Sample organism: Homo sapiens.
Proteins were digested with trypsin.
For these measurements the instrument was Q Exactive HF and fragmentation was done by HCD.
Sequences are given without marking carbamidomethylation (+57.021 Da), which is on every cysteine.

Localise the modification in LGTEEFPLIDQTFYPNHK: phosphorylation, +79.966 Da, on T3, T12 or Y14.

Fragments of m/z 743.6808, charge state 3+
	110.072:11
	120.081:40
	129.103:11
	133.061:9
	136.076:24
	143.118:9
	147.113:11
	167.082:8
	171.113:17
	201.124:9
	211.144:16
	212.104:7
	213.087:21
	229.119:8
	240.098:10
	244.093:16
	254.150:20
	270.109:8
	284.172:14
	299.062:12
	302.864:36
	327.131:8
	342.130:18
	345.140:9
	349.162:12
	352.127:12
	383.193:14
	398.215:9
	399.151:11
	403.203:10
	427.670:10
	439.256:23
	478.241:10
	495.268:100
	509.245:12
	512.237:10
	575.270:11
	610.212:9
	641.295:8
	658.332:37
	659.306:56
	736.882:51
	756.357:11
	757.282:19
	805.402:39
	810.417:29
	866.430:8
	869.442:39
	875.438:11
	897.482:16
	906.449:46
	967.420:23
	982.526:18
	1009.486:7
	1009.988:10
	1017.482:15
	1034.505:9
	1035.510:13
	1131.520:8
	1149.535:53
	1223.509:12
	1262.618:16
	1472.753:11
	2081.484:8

The ion evidence from y12++ at 736.882, y7+ at 906.449 and y9+ at 1149.535 matches a modified T3 and not a modification on T12. Judged by y12++ at 736.882, y7+ at 906.449 and y9+ at 1149.535, the fit is to T3 and not to Y14. The modified site is T3, giving LGT[Phospho]EEFPLIDQTFYPNHK.

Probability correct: 99%
Matched peaks:
imm H	110.072
imm F	120.081
y1-H2O+	129.103
imm Y	136.076
a2+	143.118
y1+	147.113
b2+	171.113
int(ID-CO)	201.124
int(PL)	211.144
int(PN)	212.104
int(ID)	229.119
int(DQ)	244.093
b3-H3PO4+	254.150
y2+	284.172
int(DQT-H2O)	327.131
int(DQT)	345.140
int(PNH)	349.162
b3+	352.127
b4-H3PO4+	383.193
y3+	398.215
y6++	403.203
int(PLID)	439.256
y4-NH3+	478.241
y4+	495.268
y8-NH3++	509.245
b5-H3PO4+	512.237
y9++	575.270
b5+	610.212
y5+	658.332
b6-H3PO4+	659.306
y12++	736.882
b7-H3PO4+	756.357
b6+	757.282
y6+	805.402
y13++	810.417
y14-NH3++	866.430
b8-H3PO4+	869.442
y7+	906.449
b8+	967.420
b9-H3PO4+	982.526
y17-H3PO4++	1009.486
y17-H3PO4++ 13C	1009.988
y8-NH3+	1017.482
y8+	1034.505
y9-H2O+	1131.520
y9+	1149.535
y10+	1262.618
y12+	1472.753